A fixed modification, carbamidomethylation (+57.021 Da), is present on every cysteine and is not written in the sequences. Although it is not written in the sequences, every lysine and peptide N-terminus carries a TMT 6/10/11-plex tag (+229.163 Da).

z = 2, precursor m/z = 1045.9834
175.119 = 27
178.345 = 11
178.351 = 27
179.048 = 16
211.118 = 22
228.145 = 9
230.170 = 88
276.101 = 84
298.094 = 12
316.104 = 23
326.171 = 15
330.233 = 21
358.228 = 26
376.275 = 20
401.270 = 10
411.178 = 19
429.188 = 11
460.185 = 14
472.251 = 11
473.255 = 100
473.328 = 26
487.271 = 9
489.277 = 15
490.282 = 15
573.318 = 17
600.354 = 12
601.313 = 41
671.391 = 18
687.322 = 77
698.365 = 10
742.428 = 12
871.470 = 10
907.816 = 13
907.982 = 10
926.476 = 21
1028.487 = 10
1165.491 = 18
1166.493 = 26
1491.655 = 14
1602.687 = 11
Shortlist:
1. QDQPIDFSEDARPSPC	99%
Elemental formula: C85[13C]4H136N23[15N]O32S; Monoisotopic mass: 2089.9578 Da; Backbone bonds with an ion: 9 of 15; Species: Homo sapiens; Precursor neutral mass: 2089.952 Da; Termini: one end was not made by the enzyme
Fragment matches:
y1	179.05
int. AR	228.15
intact tag	230.17
y2	276.10
int. PID	326.17
a1	330.23
b1	358.23
y4	460.19
b2	473.26
a3	573.32
b3	601.31
y6	687.32
b4	698.37
b6	926.48
y10	1165.49
y10 13C	1166.49

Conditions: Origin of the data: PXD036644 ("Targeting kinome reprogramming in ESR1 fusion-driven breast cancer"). Species in the dataset: Homo sapiens and Mus musculus. Experimental condition: material: patient-derived xenograft tumor; clinical group: ER-positive breast cancer; fraction: 05. Cleavage enzyme: trypsin. Fragmentation by HCD; spectra measured on LTQ Orbitrap.